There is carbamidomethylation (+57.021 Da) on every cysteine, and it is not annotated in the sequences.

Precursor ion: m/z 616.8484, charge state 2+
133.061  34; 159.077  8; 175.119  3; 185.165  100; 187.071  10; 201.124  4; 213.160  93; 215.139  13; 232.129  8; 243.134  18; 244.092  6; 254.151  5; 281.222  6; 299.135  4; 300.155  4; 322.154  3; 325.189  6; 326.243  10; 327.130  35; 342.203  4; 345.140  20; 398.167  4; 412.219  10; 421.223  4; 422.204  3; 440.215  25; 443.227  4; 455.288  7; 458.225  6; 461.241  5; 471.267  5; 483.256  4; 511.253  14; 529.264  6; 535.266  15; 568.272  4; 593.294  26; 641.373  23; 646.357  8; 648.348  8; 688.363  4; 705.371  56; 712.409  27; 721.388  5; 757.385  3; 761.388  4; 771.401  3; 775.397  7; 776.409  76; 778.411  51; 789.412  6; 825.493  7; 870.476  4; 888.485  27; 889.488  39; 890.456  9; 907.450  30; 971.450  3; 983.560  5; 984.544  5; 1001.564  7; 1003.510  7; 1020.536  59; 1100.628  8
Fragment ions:
y1 133.06
y2 232.13
y5 593.29
y6 721.39
y7 778.41
y8 907.45
y9 1020.54
b2 213.16
b3 326.24
b4 455.29
b9 1001.56
b10 1100.63
y7-NH3 761.39
y9-NH3 1003.51
b9-H2O 983.56
b9-NH3 984.54
a2 185.17
internal-EG-CO 159.08
internal-EG 187.07
internal-TV 201.12
internal-IE-CO 215.14
internal-IE 243.13
internal-IEG 300.16
internal-VIE 342.20
internal-EGKP 412.22
internal-PYTV 461.24
Best match: IVIEGKPYTVN - 99%
Mods: none | Molecular formula: C57H93N13O17 | Precursor error: +0.8 ppm | Organism: Homo sapiens | Measured neutral mass: 1231.682 Da | Residues whose order the peaks leave open: I1-V2, P7-T9

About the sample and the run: The sample comes from Homo sapiens. Precursor fragmentation: HCD.